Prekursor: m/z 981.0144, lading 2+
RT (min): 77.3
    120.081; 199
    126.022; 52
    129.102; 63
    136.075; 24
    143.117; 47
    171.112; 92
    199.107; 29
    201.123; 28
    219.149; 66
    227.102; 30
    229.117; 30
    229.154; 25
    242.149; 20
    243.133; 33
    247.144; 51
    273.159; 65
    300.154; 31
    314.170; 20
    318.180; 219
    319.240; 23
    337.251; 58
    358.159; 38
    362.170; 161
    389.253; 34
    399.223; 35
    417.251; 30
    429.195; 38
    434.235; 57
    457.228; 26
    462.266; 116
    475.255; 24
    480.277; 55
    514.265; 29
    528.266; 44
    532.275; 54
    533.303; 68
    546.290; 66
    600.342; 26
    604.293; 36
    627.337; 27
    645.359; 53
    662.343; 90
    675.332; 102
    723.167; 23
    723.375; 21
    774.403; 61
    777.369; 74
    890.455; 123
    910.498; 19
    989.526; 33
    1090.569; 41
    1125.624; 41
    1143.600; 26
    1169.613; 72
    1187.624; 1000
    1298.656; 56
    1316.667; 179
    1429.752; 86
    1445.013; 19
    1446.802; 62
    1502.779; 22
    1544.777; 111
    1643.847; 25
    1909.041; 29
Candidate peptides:
1. AVFVDLEPTVIDEVRTGT (0.99)
Modified residues: none
Molecular formula: C87H141N21O30
Neutral mass: 1960.014 Da
What each peak is: 120.081: F immonium | 143.117: a2 | 171.112: b2 | 199.107: int. PT | 201.123: int. TV | 219.149: int. VF-CO | 227.102: int. EP | 229.117: int. DL | 243.133: int. LE | 247.144: int. VF | 318.180: b3 | 358.159: int. DLE | 362.170: int. FVD | 389.253: a4 | 417.251: b4 | 434.235: y4 | 457.228: int. VDLE | 475.255: int. FVDL | 514.265: b5-H2O | 532.275: b5 | 533.303: y5 | 645.359: b6 | 662.343: y6 | 774.403: b7 | 777.369: y7 | 890.455: y8 | 989.526: y9 | 1090.569: y10 | 1169.613: y11-H2O | 1187.624: y11 | 1298.656: y12-H2O | 1316.667: y12 | 1429.752: y13 | 1544.777: y14 | 1643.847: y15

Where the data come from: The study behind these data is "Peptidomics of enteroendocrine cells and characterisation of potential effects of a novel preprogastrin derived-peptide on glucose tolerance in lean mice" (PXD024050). Sample: Mus musculus. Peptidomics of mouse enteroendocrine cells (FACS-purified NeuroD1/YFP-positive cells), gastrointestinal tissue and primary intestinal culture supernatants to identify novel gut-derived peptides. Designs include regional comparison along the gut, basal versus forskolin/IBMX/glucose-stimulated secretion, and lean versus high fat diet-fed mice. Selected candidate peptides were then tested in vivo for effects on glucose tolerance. A protease was not used on the sample before the peptides were measured. Instrument = Q Exactive.